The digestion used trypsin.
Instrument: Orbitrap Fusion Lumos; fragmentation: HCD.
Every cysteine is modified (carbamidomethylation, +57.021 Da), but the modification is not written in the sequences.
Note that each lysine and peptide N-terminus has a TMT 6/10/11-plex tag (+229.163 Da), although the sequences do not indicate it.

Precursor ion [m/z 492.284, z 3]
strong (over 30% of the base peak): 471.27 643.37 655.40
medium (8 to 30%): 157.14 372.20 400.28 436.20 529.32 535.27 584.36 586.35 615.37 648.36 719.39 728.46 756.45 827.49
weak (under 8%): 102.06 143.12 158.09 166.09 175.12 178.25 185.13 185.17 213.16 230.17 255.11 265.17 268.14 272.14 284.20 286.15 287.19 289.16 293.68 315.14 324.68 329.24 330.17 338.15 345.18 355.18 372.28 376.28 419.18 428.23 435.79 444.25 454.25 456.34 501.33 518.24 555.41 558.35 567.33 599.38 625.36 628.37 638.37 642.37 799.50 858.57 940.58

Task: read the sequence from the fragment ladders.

The precursor, m/z 492.284 with charge state 3+, has neutral mass 1473.830 Da.

Reading from the C-terminal end, the y series starts at water plus a proton (19.018):
y1 175.12: +156.10 = R
y2 289.16: +114.04 = N
y3 436.20: +147.04 = M(+15.99)
y4 535.27: +99.07 = V
y5 648.36: +113.09 = L/I
y6 719.39: +71.03 = A
MH+ - last y ion: 755.45 = residues left unassigned

Starting from a proton (1.007), the b series reads from the N-terminus:
b1 287.19: +286.18 = G with the terminal +229.16
b2 400.28: +113.09 = L/I
b3 529.32: +129.04 = E
b4 586.35: +57.03 = G
b5 643.37: +57.02 = G
b6 756.45: +113.08 = L/I
b7 827.49: +71.04 = A
b8 940.58: +113.09 = L/I

Assigned peptide GLEGGIALVM[+15.9949]NR, theoretical mass 1473.818 Da. The steps do not tell L from I, so the letters chosen there are not shown by the ladders.

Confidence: secure
Fragment annotation:
102.06,E immonium
157.14,internal-IA-CO
158.09,y1-NH3
175.12,y1
185.13,internal-IA
185.17,internal-LV-CO
213.16,internal-LV
230.17,cleaved tag
268.14,y4^2+
272.14,y2-NH3
284.20,internal-ALV
287.19,b1
289.16,y2
324.68,y5^2+
372.20,y3-CH4SO
372.28,a2
400.28,b2
419.18,y3-NH3
436.20,y3
471.27,y4-CH4SO
501.33,a3
518.24,y4-NH3
529.32,b3
535.27,y4
558.35,a4
584.36,y5-CH4SO
586.35,b4
615.37,a5
625.36,b5-H2O
643.37,b5
648.36,y5
655.40,y6-CH4SO
719.39,y6
728.46,a6
756.45,b6
799.50,a7
827.49,b7
940.58,b8